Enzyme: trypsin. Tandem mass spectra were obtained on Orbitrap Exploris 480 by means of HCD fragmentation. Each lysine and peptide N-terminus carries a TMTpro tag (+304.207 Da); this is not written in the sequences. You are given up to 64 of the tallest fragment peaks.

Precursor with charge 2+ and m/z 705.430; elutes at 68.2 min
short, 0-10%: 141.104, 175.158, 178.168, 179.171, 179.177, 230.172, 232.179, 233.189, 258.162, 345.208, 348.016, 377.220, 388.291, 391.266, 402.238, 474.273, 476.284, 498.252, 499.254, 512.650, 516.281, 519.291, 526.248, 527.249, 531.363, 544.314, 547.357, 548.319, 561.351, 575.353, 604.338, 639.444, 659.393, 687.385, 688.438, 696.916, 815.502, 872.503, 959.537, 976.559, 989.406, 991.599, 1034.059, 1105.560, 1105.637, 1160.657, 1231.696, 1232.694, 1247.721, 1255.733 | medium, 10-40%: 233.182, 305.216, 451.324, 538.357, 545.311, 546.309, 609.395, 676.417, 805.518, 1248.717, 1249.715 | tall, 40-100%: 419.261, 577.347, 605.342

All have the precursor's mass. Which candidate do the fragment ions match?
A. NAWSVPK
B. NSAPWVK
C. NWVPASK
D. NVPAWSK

Answer C: NWVPASK. Matched ions (b and y): 4 for A, 4 for B, 9 for C and 6 for D.

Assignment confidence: 0.90
Annotation:
605.342	b2
419.261	b1
577.347	a2
676.417	a3
538.357	y2
805.518	y5
451.324	y1
305.216	whole tag
609.395	y3
688.438	y4-H2O
991.599	y6
687.385	b3-NH3
872.503	b5
391.266	a1
959.537	b6
696.916	precursor-NH3(2+)